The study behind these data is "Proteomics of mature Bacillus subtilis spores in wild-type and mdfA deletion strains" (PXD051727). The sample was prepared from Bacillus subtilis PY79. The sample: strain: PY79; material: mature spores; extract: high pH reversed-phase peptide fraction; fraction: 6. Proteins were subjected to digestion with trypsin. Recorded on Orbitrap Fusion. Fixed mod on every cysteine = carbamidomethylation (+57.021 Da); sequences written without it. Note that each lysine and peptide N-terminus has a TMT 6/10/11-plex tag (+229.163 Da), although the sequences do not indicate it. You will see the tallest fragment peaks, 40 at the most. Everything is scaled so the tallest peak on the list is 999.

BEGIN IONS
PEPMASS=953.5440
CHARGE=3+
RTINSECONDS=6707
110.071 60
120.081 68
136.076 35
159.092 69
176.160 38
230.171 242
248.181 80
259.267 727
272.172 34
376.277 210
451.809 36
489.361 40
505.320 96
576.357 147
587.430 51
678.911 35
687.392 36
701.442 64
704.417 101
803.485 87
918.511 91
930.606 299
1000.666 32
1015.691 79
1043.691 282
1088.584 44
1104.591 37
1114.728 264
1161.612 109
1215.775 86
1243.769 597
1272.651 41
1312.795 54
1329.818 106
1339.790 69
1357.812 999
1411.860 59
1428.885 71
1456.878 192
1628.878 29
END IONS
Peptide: KLTELAENVLQGWDVQAEK
Confidence: confident, 99%
Not ruled out: none
Mods: only the fixed ones
Molecular formula: C120[13C]12H215N28[15N]3O38
Calculated monoisotopic mass: 2857.6158 Da
Precursor error: -2.0 ppm
Matched intensity: 74%
Peak labels: y1 = 376.277, y2 = 505.320, y3 = 576.357, y4 = 704.417, y5 = 803.485, y6 = 918.511, y7 = 1104.591, y8 = 1161.612, b1 = 587.430, b4 = 930.606, b5 = 1043.691, b6 = 1114.728, b7 = 1243.769, b8 = 1357.812, b9 = 1456.878, y4-NH3 = 687.392, y9-NH3 = 1272.651, a5 = 1015.691, a7 = 1215.775, a8 = 1329.818, a9 = 1428.885, immonium W = 159.092, cleaved tag = 230.171